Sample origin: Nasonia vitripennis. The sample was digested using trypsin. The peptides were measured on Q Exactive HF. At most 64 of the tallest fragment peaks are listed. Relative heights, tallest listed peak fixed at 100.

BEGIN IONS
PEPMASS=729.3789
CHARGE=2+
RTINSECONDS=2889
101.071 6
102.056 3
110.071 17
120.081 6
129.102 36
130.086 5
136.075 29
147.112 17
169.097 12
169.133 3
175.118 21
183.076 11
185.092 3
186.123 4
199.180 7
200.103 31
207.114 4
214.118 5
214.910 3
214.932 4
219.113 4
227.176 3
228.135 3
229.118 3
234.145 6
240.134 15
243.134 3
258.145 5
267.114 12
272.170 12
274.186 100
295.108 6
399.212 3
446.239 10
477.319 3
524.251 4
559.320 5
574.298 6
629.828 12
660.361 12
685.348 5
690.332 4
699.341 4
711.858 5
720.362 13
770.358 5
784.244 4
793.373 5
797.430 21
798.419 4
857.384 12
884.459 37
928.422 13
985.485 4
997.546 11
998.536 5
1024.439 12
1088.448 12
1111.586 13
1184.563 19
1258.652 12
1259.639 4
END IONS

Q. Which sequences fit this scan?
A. AQFNLSHTIGDVR
Assignment confidence: confident, 99%

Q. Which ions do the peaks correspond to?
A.
m/z 175.12: y1 +R
m/z 274.19: y2 +V
m/z 446.24: y4 +GD
m/z 559.32: y5 +I
m/z 660.36: y6 +T
m/z 797.43: y7 +H
m/z 399.21: y7++
m/z 884.46: y8 +S
m/z 997.55: y9 +L
m/z 1111.59: y10 +N
m/z 1258.65: y11 +F
m/z 629.83: y11++
m/z 200.10: b2 +AQ
m/z 574.30: b5 +FNL
m/z 1184.56: b11
m/z 685.35: y12-NH3++
m/z 183.08: b2-NH3
m/z 720.36: precursor-H2O++
m/z 228.14: internal NL
m/z 101.07: imm Q
m/z 110.07: imm H
m/z 120.08: imm F
Likely also present: VSALC(+57.02)ASGYM(+15.99)DIR, charge 2, m/z 729.84; its peaks: b3 258.15, y7 857.38, y8 928.42, y9 1088.45